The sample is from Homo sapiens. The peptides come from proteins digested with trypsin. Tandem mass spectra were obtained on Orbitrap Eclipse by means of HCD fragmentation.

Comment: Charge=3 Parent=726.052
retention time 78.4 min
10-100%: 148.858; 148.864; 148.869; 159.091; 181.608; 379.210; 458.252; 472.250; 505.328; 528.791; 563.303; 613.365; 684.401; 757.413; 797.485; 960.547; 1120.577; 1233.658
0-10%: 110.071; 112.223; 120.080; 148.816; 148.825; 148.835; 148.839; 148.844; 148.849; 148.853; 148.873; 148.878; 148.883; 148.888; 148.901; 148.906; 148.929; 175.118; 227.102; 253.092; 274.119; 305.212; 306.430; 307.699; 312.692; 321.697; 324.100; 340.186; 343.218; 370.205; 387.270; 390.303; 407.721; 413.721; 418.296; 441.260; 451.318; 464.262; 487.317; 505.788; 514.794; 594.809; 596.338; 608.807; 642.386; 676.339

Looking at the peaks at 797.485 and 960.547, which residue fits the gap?
The step is 163.062; tyrosine (Y) has residue mass 163.063 and matches it.

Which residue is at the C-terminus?
Arginine (R)

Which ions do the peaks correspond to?
y1 175.118; y3 387.270; y5 613.365; y6 684.401; y7 797.485; y8 960.547; y9 1120.577; y10 1233.658; b1 418.296; b2 505.328; b3 642.386; b3++ 321.697; b4 757.413; b4++ 379.210; b5++ 472.250; b6++ 528.791; b7++ 608.807; y5-NH3 596.338; b2-H2O 487.317; b3-H2O++ 312.692; b4-H2O++ 370.205; a1 390.303; PE internal 227.102; HD internal 253.092; LC(cam) internal 274.119; C(cam)Y internal 324.100; PEI internal 340.186; H immonium 110.071; W immonium 159.091; tag ion 305.212

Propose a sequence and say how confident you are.
(tmtpro)-LSHDWLC(cam)YLAPEIVR (0.99)

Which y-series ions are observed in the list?
y1, y3, y5, y6, y7, y8, y9 and y10.

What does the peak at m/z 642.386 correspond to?
Identity of m/z 642.386: b3 - the first 3 residues (LSH), charge 1+.

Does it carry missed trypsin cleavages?
Count: 0.